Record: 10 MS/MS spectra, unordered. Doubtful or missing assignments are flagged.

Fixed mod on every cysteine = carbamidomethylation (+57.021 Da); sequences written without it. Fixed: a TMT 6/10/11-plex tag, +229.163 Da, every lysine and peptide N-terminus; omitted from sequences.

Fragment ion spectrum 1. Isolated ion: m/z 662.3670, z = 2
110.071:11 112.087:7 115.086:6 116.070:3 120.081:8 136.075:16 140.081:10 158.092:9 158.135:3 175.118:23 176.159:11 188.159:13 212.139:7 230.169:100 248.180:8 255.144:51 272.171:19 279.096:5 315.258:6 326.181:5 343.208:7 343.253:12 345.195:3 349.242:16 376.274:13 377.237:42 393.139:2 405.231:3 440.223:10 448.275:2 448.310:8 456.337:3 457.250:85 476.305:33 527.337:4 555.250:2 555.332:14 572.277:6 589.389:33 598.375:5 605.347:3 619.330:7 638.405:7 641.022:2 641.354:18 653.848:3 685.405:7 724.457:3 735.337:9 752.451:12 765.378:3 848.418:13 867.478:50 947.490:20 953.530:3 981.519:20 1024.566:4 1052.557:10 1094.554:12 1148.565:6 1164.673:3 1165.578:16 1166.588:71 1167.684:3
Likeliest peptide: FVLYDNAPR
Probability: 99%
Not ruled out: none
Cleavages seen: 8 of 8
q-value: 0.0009
Source protein: Cadherin domain-containing protein (NEMVEDRAFT_v1g207897, A7S788)
Position in protein: 594-602
Measured neutral mass: 1322.719 Da
Matched peaks: 230.169 is cleaved tag | 457.250 is y4 | 255.144 is y2-NH3 | 867.478 is b5 | 377.237 is b1 | 589.389 is b3 | 476.305 is b2 | 175.118 is y1 | 981.519 is b6 | 947.490 is y8 | 272.171 is y2 | 136.075 is immonium Y | 349.242 is a1 | 848.418 is y7 | 752.451 is b4 | 440.223 is y4-NH3 | 1052.557 is b7 | 158.092 is y1-NH3 | 735.337 is y6 | 448.310 is a2 | 120.081 is immonium F | 112.087 is immonium R-NH3 | 343.208 is y3 | 572.277 is y5 | 326.181 is y3-NH3 | 279.096 is int YD | 1024.566 is a7 | 953.530 is a6 | 653.848 is precursor-NH3^2 | 724.457 is a4 | 555.250 is y5-NH3 | 393.139 is int YDN

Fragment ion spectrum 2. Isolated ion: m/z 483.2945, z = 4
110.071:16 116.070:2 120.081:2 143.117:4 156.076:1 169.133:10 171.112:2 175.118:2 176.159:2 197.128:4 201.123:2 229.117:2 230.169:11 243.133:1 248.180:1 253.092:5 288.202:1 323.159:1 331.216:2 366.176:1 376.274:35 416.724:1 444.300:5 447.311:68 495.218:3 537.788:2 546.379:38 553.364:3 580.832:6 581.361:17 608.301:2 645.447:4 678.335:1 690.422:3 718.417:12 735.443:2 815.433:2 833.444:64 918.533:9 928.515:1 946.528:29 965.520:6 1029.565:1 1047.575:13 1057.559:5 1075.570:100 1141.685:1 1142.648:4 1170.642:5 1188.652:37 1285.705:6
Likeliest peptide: TIHHDLELPVVAK
Probability: 99%
Not ruled out: none
Cleavages seen: 12 of 12
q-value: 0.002
Source protein: Mitochondrial carrier protein (NEMVEDRAFT_v1g128500, A7SR69)
Position in protein: 190-202
Measured neutral mass: 1929.149 Da
Matched peaks: 1075.570 is b7 | 447.311 is y2 | 833.444 is b5 | 546.379 is y3 | 1188.652 is b8 | 376.274 is y1 | 946.528 is b6 | 581.361 is b3 | 110.071 is immonium H | 1047.575 is a7 | 718.417 is b4 | 230.169 is cleaved tag | 169.133 is int PV-CO | 918.533 is a6 | 1285.705 is b9 | 444.300 is b2 | 1170.642 is b8-H2O | 1057.559 is b7-H2O | 253.092 is int HD | 197.128 is int PV | 645.447 is y4 | 143.117 is int VA-CO | 690.422 is a4 | 495.218 is int HDLE | 553.364 is a3 | 171.112 is int VA | 815.433 is b5-H2O | 201.123 is int DL-CO | 229.117 is int DL | 331.216 is b1 | 366.176 is int HDL | 243.133 is int LE | 928.515 is b6-H2O

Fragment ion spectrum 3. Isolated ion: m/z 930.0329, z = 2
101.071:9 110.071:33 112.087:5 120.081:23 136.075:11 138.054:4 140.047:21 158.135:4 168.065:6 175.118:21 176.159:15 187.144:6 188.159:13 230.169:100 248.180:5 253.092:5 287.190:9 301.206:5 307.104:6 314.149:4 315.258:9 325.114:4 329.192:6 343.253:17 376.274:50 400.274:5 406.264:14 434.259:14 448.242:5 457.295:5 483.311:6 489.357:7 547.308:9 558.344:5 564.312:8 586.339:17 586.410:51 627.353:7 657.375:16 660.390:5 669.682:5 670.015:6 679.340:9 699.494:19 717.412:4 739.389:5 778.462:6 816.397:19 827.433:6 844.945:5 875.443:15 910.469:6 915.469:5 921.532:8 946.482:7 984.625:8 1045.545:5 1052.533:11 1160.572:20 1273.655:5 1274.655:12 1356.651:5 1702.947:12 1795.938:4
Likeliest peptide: LGGEAW[Dioxidation]AVDIPLK
Probability: 90%
Not ruled out: none
Cleavages seen: 12 of 12
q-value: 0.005
Measured neutral mass: 1858.051 Da
Matched peaks: 230.169 is cleaved tag | 586.410 is y3 | 376.274 is y1 | 1160.572 is b9 | 699.494 is y4 | 586.339 is b4 | 343.253 is b1 | 657.375 is b5 | 875.443 is b6 | 315.258 is a1 | 984.625 is y7 | 946.482 is b7 | 489.357 is y2 | 1045.545 is b8 | 400.274 is b2 | 457.295 is b3 | 558.344 is a4 | 1273.655 is b10

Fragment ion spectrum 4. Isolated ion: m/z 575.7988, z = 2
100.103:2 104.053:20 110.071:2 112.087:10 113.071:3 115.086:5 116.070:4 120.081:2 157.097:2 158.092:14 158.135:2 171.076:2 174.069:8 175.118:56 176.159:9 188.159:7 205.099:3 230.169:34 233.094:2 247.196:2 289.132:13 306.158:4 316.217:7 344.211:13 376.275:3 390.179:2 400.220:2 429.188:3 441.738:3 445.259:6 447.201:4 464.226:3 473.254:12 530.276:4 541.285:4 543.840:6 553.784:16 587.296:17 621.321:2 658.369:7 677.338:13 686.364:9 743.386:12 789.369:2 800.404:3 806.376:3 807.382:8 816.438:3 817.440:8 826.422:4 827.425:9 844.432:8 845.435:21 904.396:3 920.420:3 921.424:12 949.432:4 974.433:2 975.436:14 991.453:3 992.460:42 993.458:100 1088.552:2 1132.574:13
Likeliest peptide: NEGGVGTMR via the M+1 peak
Probability: 99%
Not ruled out: none
Cleavages seen: 8 of 8
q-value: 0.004
Source protein: Perl (perl, A0A0F6QLW1)
Position in protein: 1138-1146
Measured neutral mass: 1149.583 Da (M+1 peak)
Matched peaks: 175.118 is y1 | 230.169 is cleaved tag | 845.435 is b7+i | 104.053 is immonium M | 587.296 is b4 | 158.092 is y1-NH3 | 677.338 is y7 | 289.132 is y2-NH3 | 344.211 is b1 | 743.386 is b6 | 473.254 is b2 | 112.087 is immonium R-NH3 | 686.364 is b5 | 827.425 is b7-H2O+i | 807.382 is y8+i | 844.432 is b7 | 817.440 is a7+i | 316.217 is a1 | 658.369 is a5 | 445.259 is a2 | 306.158 is y2 | 447.201 is y4-NH3 | 530.276 is b3 | 826.422 is b7-H2O | 816.438 is a7 | 806.376 is y8 | 464.226 is y4 | 390.179 is y3-NH3

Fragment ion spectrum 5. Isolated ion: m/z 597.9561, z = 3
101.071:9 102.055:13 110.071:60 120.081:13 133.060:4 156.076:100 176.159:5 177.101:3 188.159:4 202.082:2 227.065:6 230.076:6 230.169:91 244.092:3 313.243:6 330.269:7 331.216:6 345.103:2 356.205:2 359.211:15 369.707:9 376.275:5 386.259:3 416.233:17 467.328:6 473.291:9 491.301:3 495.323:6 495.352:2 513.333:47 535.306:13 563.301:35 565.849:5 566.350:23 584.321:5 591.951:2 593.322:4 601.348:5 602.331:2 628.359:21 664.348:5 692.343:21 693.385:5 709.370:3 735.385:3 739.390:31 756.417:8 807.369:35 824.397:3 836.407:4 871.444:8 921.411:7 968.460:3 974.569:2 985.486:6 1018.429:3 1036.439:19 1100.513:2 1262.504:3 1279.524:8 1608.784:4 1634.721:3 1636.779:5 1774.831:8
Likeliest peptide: EGFEDNDQDKH
Probability: 99%
Not ruled out: none
Cleavages seen: 10 of 10
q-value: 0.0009
Source protein: EGF-like domain-containing protein (NEMVEDRAFT_v1g80370, A7RGE4)
Position in protein: 569-579
Measured neutral mass: 1790.846 Da
Matched peaks: 156.076 is y1 | 230.169 is cleaved tag | 110.071 is immonium H | 513.333 is y2 | 807.369 is b5 | 563.301 is b3 | 739.390 is y4-NH3 | 692.343 is b4 | 628.359 is y3 | 1036.439 is b7 | 416.233 is b2 | 359.211 is b1 | 120.081 is immonium F | 535.306 is a3 | 102.055 is immonium E | 369.707 is y4-H2O^2 | 473.291 is int DK | 101.071 is immonium Q | 1279.524 is b9 | 871.444 is y5 | 756.417 is y4 | 921.411 is b6 | 495.323 is y2-H2O | 230.076 is int DN | 985.486 is y6 | 331.216 is a1 | 1636.779 is b10 | 664.348 is a4 | 601.348 is int QDK | 1608.784 is a10 | 968.460 is y6-NH3 | 1018.429 is b7-H2O | 1262.504 is b9-NH3 | 244.092 is int DQ | 1100.513 is y7 | 202.082 is int DN-CO | 591.951 is precursor-H2O^3 | 345.103 is int DND

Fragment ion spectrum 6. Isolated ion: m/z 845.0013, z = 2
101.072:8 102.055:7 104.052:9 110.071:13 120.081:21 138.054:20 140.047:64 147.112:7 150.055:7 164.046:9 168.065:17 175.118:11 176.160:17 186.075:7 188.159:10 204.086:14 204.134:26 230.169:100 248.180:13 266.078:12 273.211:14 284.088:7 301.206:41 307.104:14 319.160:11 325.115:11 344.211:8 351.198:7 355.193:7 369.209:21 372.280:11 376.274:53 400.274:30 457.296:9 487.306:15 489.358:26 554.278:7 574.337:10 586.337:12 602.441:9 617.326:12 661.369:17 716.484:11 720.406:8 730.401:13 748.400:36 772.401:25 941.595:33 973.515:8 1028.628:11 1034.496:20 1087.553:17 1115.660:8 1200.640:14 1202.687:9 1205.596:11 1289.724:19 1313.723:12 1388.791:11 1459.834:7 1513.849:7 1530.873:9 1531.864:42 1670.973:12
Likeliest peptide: AVSSSSPQNLLK
Probability: 99%
Not ruled out: none
Cleavages seen: 10 of 11
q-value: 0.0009
Source protein: VWFA domain-containing protein (NEMVEDRAFT_v1g207953, A7S7E3)
Position in protein: 4443-4454
Measured neutral mass: 1687.988 Da
Matched peaks: 230.169 is cleaved tag | 376.274 is y1 | 301.206 is b1 | 748.400 is b6 | 941.595 is y6 | 400.274 is b2 | 489.358 is y2 | 1289.724 is y10 | 661.369 is b5 | 1087.553 is b9 | 487.306 is b3 | 273.211 is a1 | 1200.640 is b10 | 1313.723 is b11 | 716.484 is y4 | 1388.791 is y11 | 372.280 is a2 | 1028.628 is y7 | 574.337 is b4 | 1202.687 is y9 | 602.441 is y3 | 973.515 is b8 | 101.072 is immonium Q | 1115.660 is y8 | 720.406 is a6

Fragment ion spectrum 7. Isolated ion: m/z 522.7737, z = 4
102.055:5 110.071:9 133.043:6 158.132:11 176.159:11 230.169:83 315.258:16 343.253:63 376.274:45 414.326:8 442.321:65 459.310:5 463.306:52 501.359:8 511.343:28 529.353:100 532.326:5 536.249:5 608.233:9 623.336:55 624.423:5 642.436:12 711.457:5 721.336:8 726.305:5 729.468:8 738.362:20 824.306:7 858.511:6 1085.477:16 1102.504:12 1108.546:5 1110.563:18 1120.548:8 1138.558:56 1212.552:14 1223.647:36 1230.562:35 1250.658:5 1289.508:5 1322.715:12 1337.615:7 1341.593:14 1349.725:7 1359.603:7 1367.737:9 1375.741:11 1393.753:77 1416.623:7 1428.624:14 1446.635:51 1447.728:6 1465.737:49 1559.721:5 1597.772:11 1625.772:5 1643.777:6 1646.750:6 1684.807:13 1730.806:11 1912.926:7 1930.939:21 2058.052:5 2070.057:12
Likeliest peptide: no confident match
Measured neutral mass: 2087.066 Da

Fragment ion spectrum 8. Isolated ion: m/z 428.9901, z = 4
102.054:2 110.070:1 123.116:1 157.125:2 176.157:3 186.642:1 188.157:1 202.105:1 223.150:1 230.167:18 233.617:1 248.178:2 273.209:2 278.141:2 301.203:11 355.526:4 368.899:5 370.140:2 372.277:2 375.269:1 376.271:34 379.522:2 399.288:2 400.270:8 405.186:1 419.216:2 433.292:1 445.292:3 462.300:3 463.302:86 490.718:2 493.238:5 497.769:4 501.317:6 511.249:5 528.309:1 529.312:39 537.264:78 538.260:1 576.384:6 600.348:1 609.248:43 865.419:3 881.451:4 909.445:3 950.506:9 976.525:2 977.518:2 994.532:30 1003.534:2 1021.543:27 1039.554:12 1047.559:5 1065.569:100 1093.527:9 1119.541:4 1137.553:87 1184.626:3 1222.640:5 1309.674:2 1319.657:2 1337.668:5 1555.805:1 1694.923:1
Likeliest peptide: AVEALTGIDISK and a calcium ion in place of two protons (+37.947 Da), position not fixed by the fragments
Probability: 90%
Not ruled out: none
Source protein: Band 7 domain-containing protein (NEMVEDRAFT_v1g160746, A7RMZ4)
Position in protein: 409-420
Measured neutral mass: 1711.931 Da
Matched peaks: 1137.553 is b9 | 463.302 is y2 | 529.312 is b3 | 376.271 is y1 | 230.167 is cleaved tag | 301.203 is b1 | 400.270 is b2 | 501.317 is a3 | 576.384 is y3 | 1337.668 is b11 | 1119.541 is b9-H2O | 881.451 is y6-H2O | 1184.626 is y9 | 445.292 is y2-H2O | 102.054 is immonium E | 372.277 is a2 | 1309.674 is a11 | 273.209 is a1 | 1319.657 is b11-H2O | 600.348 is b4 | 223.150 is y2-H2O^2

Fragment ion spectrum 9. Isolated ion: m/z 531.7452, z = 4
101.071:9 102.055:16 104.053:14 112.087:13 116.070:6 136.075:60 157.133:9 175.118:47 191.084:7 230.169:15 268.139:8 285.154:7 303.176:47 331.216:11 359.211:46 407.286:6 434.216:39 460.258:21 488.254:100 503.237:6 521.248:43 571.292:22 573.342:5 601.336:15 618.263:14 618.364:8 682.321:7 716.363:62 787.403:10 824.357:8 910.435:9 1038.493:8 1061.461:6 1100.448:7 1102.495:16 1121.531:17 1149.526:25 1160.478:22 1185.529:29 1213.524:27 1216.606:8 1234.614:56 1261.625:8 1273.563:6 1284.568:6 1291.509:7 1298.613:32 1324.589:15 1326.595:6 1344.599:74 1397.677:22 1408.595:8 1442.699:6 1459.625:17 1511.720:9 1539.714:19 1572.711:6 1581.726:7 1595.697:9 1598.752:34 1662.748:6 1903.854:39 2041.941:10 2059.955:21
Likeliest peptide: unassigned
Measured neutral mass: 2122.952 Da

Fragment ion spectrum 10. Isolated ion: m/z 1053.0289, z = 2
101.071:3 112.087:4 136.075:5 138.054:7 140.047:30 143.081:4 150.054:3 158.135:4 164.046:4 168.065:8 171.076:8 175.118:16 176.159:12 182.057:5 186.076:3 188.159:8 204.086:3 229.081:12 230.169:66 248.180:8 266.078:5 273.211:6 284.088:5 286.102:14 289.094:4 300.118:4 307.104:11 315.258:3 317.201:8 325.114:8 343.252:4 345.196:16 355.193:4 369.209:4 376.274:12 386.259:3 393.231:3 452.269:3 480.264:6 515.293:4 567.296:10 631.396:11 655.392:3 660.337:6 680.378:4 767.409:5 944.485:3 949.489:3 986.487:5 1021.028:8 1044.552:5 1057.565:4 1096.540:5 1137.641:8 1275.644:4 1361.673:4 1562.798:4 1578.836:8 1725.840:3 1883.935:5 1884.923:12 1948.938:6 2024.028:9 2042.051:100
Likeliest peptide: SYSISSNQLM[Oxidation]FSGPVSR
Probability: 90%
Not ruled out: none
Cleavages seen: 8 of 16
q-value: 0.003
Source protein: Ig-like domain-containing protein (NEMVEDRAFT_v1g239289, A7RM46)
Position in protein: 71-87
Measured neutral mass: 2104.043 Da
Matched peaks: 230.169 is cleaved tag | 175.118 is y1 | 567.296 is b3 | 317.201 is b1 | 1021.028 is precursor-CH4SO^2 | 480.264 is b2 | 767.409 is b5 | 1096.540 is b8 | 136.075 is immonium Y | 680.378 is b4 | 515.293 is y5 | 1361.673 is y13-CH4SO | 112.087 is immonium R-NH3 | 101.071 is immonium Q | 452.269 is a2

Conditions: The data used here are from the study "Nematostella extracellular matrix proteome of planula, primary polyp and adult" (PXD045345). The sample is from Nematostella vectensis. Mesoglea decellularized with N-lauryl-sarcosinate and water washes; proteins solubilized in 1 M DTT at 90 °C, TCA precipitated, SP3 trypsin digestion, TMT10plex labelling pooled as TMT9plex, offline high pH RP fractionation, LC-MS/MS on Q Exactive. Digestion: trypsin. The mass spectrometer was Q Exactive.